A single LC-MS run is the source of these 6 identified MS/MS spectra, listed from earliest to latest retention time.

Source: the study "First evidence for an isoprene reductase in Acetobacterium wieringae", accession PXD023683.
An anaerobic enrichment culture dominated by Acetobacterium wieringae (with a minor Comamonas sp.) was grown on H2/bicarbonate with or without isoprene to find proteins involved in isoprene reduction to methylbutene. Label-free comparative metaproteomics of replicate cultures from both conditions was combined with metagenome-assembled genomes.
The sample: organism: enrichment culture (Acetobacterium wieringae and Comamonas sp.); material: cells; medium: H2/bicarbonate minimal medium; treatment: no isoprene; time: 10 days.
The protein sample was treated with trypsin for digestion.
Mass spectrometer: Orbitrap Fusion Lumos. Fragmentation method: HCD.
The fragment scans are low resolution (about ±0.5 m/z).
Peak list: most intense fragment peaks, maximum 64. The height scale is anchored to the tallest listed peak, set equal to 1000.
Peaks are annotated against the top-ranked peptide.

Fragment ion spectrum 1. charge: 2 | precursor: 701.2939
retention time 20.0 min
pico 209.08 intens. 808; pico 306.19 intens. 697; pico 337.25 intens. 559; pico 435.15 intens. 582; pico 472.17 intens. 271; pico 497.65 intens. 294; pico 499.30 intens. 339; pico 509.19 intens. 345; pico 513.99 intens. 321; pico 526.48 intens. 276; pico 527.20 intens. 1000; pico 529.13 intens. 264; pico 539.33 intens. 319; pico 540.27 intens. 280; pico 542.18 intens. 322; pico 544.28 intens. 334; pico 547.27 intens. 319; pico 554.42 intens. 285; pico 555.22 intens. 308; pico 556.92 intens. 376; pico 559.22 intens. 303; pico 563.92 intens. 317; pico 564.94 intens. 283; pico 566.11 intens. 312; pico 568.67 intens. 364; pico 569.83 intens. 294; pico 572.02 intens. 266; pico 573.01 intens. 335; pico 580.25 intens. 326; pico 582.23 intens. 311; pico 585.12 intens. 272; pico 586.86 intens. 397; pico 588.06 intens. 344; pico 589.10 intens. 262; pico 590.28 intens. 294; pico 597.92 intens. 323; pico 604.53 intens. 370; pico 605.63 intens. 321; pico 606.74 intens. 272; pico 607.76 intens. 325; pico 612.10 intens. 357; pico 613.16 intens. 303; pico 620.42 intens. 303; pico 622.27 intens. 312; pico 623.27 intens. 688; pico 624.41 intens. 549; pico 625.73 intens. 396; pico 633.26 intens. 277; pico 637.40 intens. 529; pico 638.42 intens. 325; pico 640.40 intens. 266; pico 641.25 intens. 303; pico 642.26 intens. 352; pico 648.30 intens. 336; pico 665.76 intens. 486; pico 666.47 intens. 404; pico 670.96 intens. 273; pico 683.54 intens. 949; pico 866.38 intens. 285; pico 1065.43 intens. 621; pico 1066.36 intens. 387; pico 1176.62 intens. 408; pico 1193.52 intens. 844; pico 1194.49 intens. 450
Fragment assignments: 306.19 -> y2 +MR, 637.40 -> y5 +TDD, 497.65 -> y8²⁺ +QND, 1065.43 -> y9 +A, 1193.52 -> y10 +Q, 665.76 -> y11²⁺ +H, 209.08 -> b2 +AH, 337.25 -> b3 +Q, 633.26 -> b6-NH3, 866.38 -> y7 or b8, 1066.36 -> y9 isotope, 1194.49 -> y10 isotope
Best hit: AHQAQNDTDDMR
Probability: 99%
Alternative assignments: none
Share of listed intensity explained: 25%
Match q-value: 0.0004
Order taken from the database: Q5-D7, T8-D10, M11-R12

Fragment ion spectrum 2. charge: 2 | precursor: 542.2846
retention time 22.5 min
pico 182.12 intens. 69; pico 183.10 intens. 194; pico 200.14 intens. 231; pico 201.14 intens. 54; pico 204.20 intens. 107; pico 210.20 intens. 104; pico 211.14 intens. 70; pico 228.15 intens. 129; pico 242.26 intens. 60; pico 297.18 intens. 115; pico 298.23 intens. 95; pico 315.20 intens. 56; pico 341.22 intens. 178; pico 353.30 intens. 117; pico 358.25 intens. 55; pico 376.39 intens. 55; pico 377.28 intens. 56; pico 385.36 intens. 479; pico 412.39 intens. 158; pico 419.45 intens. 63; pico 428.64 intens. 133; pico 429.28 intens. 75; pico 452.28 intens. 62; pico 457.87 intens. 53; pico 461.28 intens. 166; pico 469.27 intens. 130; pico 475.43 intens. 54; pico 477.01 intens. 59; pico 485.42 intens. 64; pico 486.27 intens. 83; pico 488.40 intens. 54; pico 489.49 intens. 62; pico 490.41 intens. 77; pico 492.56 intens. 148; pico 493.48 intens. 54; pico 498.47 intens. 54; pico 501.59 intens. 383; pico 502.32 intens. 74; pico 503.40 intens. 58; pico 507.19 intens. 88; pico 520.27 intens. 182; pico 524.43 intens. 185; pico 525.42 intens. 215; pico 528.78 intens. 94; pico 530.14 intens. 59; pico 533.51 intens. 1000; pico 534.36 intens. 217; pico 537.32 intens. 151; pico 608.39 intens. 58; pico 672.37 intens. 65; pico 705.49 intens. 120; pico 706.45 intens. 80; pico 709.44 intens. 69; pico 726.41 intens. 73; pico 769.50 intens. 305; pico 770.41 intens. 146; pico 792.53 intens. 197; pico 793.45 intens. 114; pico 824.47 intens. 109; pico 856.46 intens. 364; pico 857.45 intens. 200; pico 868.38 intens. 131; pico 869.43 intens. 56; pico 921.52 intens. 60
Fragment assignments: 204.20 -> y2 +GK, 341.22 -> y3 +H, 525.42 -> y5 +IA, 769.50 -> y7 +PM(ox), 385.36 -> y7²⁺, 856.46 -> y8 +S, 228.15 -> b2 +QV, 315.20 -> b3 +S, 210.20 -> b2-H2O, 297.18 -> b3-H2O, 726.41 -> b7-NH3, 200.14 -> a2, 412.39 -> y4 or b4, 533.51 -> precursor-H2O²⁺, 770.41 -> y7 isotope, 857.45 -> y8 isotope
Best hit: QVSPM(ox)IAHGK
Probability: 99%
Alternative assignments: none
Share of listed intensity explained: 45%
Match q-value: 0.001
Order taken from the database: Q1-V2, P4-M5, I6-A7, G9-K10

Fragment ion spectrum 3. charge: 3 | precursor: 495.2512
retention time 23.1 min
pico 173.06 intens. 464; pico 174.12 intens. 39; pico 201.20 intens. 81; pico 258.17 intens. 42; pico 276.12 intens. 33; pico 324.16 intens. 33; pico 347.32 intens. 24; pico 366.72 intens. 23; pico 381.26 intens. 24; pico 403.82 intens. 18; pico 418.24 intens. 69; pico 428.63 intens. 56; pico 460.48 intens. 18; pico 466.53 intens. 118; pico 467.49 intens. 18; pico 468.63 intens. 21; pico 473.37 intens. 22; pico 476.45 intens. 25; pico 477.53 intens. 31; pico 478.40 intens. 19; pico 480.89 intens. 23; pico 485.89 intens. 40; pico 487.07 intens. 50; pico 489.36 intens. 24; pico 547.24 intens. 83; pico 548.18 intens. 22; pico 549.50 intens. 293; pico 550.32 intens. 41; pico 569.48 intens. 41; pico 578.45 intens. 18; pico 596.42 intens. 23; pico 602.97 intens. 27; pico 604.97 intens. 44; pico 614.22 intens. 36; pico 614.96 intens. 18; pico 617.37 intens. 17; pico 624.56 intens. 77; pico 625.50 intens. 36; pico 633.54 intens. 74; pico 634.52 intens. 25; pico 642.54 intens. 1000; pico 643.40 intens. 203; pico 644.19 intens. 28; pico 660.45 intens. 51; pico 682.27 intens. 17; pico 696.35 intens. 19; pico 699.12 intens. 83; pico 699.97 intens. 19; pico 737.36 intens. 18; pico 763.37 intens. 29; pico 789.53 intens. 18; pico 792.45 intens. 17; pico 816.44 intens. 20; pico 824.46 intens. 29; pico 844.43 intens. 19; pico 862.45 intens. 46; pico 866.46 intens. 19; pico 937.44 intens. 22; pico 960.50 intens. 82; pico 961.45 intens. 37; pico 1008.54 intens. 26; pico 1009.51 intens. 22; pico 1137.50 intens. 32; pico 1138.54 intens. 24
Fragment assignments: 276.12 -> y2 +EK, 347.32 -> y3 +A, 418.24 -> y4 +A, 547.24 -> y5 +E, 960.50 -> y9, 480.89 -> y9²⁺, 549.50 -> y10²⁺ +H, 642.54 -> y12²⁺ +GE, 699.12 -> y13²⁺ +L, 466.53 -> y13³⁺, 201.20 -> b2 +SL, 696.35 -> b7, 824.46 -> b8 +K, 937.44 -> b9 +L, 1137.50 -> b11 +EA, 569.48 -> b11²⁺, 173.06 -> a2, 548.18 -> y5 isotope, 961.45 -> y9 isotope, 1138.54 -> b11 isotope
Best hit: SLGEHGDKLEAAEK
Probability: 99%
Alternative assignments: none
Share of listed intensity explained: 63%
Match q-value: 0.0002
Order taken from the database: G3-E4, G6-D7, E13-K14

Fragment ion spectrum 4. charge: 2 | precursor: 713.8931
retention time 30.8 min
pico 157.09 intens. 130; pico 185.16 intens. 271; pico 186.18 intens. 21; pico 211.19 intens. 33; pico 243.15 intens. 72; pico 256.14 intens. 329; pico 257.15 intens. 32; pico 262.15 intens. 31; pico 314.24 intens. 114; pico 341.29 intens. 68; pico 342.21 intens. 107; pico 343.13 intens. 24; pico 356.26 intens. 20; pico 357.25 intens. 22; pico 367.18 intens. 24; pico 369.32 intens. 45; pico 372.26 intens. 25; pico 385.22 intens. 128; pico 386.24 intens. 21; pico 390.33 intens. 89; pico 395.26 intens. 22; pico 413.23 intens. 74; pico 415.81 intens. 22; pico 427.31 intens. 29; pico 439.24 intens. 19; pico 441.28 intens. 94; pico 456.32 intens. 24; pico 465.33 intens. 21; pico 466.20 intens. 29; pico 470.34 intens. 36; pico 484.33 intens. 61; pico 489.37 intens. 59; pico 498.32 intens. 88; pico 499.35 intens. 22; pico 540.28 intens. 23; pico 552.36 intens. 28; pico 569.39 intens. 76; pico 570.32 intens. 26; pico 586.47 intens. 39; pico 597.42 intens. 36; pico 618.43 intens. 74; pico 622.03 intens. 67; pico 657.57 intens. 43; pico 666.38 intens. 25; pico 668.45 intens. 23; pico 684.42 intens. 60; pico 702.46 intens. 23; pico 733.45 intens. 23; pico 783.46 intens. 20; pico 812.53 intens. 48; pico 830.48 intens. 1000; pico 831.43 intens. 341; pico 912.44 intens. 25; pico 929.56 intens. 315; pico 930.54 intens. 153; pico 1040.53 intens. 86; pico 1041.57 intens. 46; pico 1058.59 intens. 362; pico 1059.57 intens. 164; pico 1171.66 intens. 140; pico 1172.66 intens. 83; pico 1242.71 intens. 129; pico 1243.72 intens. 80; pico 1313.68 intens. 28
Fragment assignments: 262.15 -> y2 +DK, 390.33 -> y3 +K, 489.37 -> y4 +V, 618.43 -> y5 +E, 733.45 -> y6 +D, 830.48 -> y7 +P, 415.81 -> y7²⁺, 929.56 -> y8 +V, 465.33 -> y8²⁺, 1058.59 -> y9 +E, 1171.66 -> y10 +L, 586.47 -> y10²⁺, 1242.71 -> y11 +A, 622.03 -> y11²⁺, 1313.68 -> y12 +A, 657.57 -> y12²⁺, 185.16 -> b2 +LA, 256.14 -> b3 +A, 369.32 -> b4 +L, 498.32 -> b5 +E, 597.42 -> b6 +V, 372.26 -> y3-H2O, 812.53 -> y7-H2O, 912.44 -> y8-NH3, 1040.53 -> y9-H2O, 157.09 -> a2, 341.29 -> a4, 470.34 -> a5, 569.39 -> a6, 499.35 -> b5 isotope, 831.43 -> y7 isotope, 930.54 -> y8 isotope, 1059.57 -> y9 isotope, 1172.66 -> y10 isotope, 1243.72 -> y11 isotope
Best hit: LAALEVPDEVKDK
Probability: 99%
Alternative assignments: none
Share of listed intensity explained: 79%
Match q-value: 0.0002
Order taken from the database: D12-K13

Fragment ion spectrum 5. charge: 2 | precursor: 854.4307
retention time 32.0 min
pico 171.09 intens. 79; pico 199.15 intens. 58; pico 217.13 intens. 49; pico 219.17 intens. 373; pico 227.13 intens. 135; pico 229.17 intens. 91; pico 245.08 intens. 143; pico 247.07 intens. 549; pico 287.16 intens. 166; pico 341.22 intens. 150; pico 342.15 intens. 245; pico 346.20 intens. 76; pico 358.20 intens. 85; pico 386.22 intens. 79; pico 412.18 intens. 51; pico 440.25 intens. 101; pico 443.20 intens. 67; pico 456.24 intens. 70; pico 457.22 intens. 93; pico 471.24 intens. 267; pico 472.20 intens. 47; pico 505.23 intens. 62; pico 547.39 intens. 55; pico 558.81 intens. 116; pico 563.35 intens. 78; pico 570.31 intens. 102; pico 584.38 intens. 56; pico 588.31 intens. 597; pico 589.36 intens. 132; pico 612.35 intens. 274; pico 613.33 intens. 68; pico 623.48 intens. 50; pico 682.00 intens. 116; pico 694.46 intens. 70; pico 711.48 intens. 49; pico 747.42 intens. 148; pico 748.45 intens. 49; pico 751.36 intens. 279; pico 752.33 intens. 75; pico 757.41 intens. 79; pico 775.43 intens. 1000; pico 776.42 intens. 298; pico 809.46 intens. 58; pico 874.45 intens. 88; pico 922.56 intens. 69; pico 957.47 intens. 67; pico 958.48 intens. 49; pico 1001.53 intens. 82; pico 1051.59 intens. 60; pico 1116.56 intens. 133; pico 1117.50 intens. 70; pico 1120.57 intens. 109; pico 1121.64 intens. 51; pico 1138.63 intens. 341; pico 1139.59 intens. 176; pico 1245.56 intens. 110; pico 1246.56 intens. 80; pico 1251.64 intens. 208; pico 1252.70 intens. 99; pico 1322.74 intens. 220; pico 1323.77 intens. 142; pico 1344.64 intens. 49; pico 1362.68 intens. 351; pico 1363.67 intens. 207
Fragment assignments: 547.39 -> y5, 694.46 -> y6 +F, 809.46 -> y7 +D, 922.56 -> y8 +I, 1051.59 -> y9 +E, 1138.63 -> y10 +S, 1251.64 -> y11 +I, 1322.74 -> y12 +A, 711.48 -> y13²⁺ +V, 287.16 -> b3 +DGN, 386.22 -> b4 +V, 457.22 -> b5 +A, 570.31 -> b6 +I, 1120.57 -> y10-H2O, 440.25 -> b5-NH3, 358.20 -> a4, 1139.59 -> y10 isotope, 1252.70 -> y11 isotope, 1323.77 -> y12 isotope
Best hit: DGNVAISEIDFNTGKK
Probability: 90%
Alternative assignments: none
Share of listed intensity explained: 24%
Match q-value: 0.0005
Order taken from the database: D1-N3, N12-K16

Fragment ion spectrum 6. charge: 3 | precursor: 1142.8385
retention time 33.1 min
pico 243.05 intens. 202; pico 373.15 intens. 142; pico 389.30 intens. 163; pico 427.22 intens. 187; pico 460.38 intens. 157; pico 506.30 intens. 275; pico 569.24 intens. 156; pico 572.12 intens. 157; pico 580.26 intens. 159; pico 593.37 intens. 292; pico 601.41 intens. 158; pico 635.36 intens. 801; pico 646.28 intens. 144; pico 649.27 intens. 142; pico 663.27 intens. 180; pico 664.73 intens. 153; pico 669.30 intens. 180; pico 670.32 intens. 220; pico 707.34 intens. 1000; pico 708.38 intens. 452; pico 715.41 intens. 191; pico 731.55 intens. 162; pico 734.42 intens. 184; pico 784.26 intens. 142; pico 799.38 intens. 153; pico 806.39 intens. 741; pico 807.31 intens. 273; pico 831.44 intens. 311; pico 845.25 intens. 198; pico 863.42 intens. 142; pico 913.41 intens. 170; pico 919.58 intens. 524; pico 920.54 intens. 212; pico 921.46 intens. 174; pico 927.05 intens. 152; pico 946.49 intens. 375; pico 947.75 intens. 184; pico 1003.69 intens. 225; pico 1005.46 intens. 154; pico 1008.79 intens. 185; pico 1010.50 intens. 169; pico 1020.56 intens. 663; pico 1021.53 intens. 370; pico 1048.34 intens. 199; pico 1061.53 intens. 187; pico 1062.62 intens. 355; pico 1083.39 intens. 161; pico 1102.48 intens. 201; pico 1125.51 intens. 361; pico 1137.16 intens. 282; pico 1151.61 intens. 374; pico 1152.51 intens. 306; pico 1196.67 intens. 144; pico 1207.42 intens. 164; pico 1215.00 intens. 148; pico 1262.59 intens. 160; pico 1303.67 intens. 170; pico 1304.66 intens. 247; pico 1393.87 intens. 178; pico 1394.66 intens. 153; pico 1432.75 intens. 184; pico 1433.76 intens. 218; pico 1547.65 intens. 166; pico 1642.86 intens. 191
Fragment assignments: 506.30 -> y4, 593.37 -> y5 +S, 707.34 -> y6 +N, 806.39 -> y7 +V, 919.58 -> y8 +L, 460.38 -> y8²⁺, 1020.56 -> y9 +T, 1151.61 -> y10 +M, 1062.62 -> y19²⁺, 635.36 -> b5, 831.44 -> b7 +PV, 946.49 -> b8 +D, 1061.53 -> b9 +D, 1303.67 -> b11 +LE, 1432.75 -> b12 +E, 1547.65 -> b13 +D, 1262.59 -> y11-NH3, 715.41 -> b6-NH3, 1137.16 -> precursor-H2O³⁺, 708.38 -> y6 isotope, 807.31 -> y7 isotope, 920.54 -> y8 isotope, 1021.53 -> y9 isotope, 1152.51 -> y10 isotope
Best hit: VYKEDPVDDLEEDGENGENQMTLVNSTEKE
Probability: 99%
Alternative assignments: none
Share of listed intensity explained: 55%
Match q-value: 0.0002
Order taken from the database: V1-D5, P6-V7, L10-E11, G14-Q20, T27-E30